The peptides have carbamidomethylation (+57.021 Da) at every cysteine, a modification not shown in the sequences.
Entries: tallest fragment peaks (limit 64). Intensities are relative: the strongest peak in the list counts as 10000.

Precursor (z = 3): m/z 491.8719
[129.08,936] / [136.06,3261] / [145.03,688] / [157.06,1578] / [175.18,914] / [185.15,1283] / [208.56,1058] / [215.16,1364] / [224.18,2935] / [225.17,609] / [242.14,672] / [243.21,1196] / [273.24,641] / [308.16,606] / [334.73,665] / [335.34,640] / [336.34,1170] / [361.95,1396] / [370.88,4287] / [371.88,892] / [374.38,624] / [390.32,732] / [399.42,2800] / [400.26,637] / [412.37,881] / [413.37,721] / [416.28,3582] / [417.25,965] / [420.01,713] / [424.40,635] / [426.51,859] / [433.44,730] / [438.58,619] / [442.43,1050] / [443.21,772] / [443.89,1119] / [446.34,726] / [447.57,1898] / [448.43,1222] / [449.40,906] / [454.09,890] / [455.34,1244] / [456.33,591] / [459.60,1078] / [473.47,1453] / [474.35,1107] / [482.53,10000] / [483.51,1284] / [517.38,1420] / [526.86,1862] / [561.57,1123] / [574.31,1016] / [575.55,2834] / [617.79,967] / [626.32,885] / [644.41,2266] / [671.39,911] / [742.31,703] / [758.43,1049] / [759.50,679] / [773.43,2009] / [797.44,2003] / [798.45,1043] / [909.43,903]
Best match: SGYSSPGS(ph)PGTPGSR
Reliability: medium, 80%
Runners-up: SGYSS(ph)PGSPGTPGSR (very low, 15%)
Protein match: Microtubule-associated protein tau (MAPT, P10636) | Position in protein: 512-526 | Protein's organism: Homo sapiens | Neutral mass: 1472.594 Da
Peak labels (first sequence): 175.18 is y_1, 416.28 is y_4, 517.38 is y_5, 574.31 is y_6, 671.39 is y_7, 336.34 is y_7^2+, 420.01 is y_8^2+, 145.03 is b_2, 308.16 is b_3, 482.53 is b_5, 370.88 is y_8-H3PO4^2+, 797.44 is y_9-H3PO4, 399.42 is y_9-H3PO4^2+ or y_4-NH3, 459.60 is precursor-H3PO4^3+, 136.06 is imm Y, 417.25 is y_4 isotope, 483.51 is b_5 isotope, 798.45 is y_9-H3PO4 isotope

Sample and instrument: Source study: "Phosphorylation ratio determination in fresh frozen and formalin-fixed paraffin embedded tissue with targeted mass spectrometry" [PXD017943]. Taxonomy: Homo sapiens. Sample details: material: fresh frozen brain tissue; clinical group: normal brain. Instrument used: Orbitrap Fusion Lumos. The fragment scans are low resolution (about ±0.5 m/z).